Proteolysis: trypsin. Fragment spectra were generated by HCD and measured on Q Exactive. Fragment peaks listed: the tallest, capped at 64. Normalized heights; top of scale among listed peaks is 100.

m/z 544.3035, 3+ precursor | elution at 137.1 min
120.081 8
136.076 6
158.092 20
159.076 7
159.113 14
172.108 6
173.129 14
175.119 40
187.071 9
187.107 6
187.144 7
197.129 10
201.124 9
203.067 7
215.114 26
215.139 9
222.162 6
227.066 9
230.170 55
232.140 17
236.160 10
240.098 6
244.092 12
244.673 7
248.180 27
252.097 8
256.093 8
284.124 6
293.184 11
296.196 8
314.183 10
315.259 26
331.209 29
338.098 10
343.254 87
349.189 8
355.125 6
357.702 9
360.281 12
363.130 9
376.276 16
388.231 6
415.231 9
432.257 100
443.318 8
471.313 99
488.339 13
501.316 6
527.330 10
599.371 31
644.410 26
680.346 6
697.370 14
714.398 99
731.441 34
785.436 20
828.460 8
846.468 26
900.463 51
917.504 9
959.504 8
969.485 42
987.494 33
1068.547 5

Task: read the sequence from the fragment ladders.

Taking the precursor at m/z 544.3035 with its charge of 3+, we get a neutral mass of 1629.889 Da.

The y ions, taken from the C-terminus, build up from water plus a proton (19.018):
y1 175.119: +156.101 = R
y2 232.140: +57.021 = G
y3 331.209: +99.069 = V
y4 432.257: +101.048 = T
y6 644.410: +212.153 = maybe L/I + V; order not shown
y7 731.441: +87.031 = S
y8 846.468: +115.027 = D
y9 917.504: +71.036 = A
Remainder from the last y ion to MH+: 713.39 = a gap of unknown composition

b ions: N-terminus first, starting mass one proton (1.007):
b1 343.254: +342.247 = L/I with the terminal +229.16
b2 471.313: +128.059 = Q
b3 599.371: +128.058 = Q
b4 714.398: +115.027 = D
b5 785.436: +71.038 = A
b6 900.463: +115.027 = D
b7 987.494: +87.031 = S

Result: [TMT6plex]-LQQDADS[212.153]TVGR, incomplete where a mass is shown. Leu and Ile weigh the same, so both are written L.

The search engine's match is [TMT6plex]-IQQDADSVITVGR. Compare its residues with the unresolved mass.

VI accounts for the 212.153 gap (calc. 212.152).
Total: 1629.889 Da calculated, 1629.889 Da from the precursor.

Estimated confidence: 0.99
Peak assignments: 175.119 y1, 232.140 y2, 331.209 y3, 432.257 y4, 644.410 y6, 731.441 y7, 846.468 y8, 917.504 y9, 343.254 b1, 471.313 b2, 599.371 b3, 714.398 b4, 785.436 b5, 900.463 b6, 987.494 b7, 158.092 y1-NH3, 215.114 y2-NH3, 314.183 y3-NH3, 415.231 y4-NH3, 527.330 y5-H2O, 828.460 y8-H2O, 697.370 b4-NH3, 969.485 b7-H2O, 1068.547 b8-H2O, 315.259 a1, 443.318 a2, 959.504 a7, 159.076 int DA-CO, 159.113 int SV-CO, 173.129 int TV-CO, 187.071 int DA, 187.107 int SV, 187.144 int IT-CO, 197.129 int IT-H2O, 201.124 int TV, 203.067 int DS, 215.139 int IT, 244.092 int QD, 230.170 intact tag